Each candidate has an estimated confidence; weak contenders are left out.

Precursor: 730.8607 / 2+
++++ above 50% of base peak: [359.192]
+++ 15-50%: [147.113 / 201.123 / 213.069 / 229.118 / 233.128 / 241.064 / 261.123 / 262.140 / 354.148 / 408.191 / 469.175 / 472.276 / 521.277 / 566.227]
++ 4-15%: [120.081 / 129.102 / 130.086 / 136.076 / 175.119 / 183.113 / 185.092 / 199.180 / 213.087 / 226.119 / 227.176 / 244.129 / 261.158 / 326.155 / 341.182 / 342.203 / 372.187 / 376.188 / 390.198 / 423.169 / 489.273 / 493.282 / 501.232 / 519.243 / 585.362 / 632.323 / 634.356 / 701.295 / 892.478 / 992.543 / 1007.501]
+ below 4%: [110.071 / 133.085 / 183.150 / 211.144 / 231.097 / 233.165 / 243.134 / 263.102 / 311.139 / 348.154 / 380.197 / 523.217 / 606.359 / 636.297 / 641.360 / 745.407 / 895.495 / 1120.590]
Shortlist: {"C(+39.99)PLDPYFIIPDK": "75%", "other": "25%"}
Observed mass: 1459.707 Da
Fragment ions:
120.081,imm F
129.102,y1-H2O
130.086,y1-NH3
136.076,imm Y
147.113,y1
183.150,internal-PL-CO
185.092,internal-DP-CO
199.180,internal-II-CO
201.123,internal-LD-CO
211.144,internal-PL
213.069,a2
213.087,internal-DP
227.176,internal-II
229.118,internal-LD
233.128,internal-PY-CO
233.165,internal-FI-CO
241.064,b2
244.129,y2-H2O
261.123,internal-PY
261.158,internal-FI
262.140,y2
311.139,internal-YF
326.155,a3
341.182,y3-H2O
354.148,b3
359.192,y3
408.191,internal-PYF
469.175,b4
472.276,y4
521.277,internal-PYFI
523.217,internal-DPYF
566.227,b5
585.362,y5
634.356,internal-PYFII
895.495,y7
992.543,y8

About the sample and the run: Species in the dataset: Spodoptera frugiperda and Trichoplusia ni. Conditions of this sample: strain: Sf21; material: cells; extract: tryptic peptides, high pH reversed-phase prefractionated; method: MaxQuant Andromeda peak list, HCD FTMS. The proteins had been digested by trypsin. Fragment m/z values are singly charged equivalents where a charge could be assigned, and as recorded otherwise.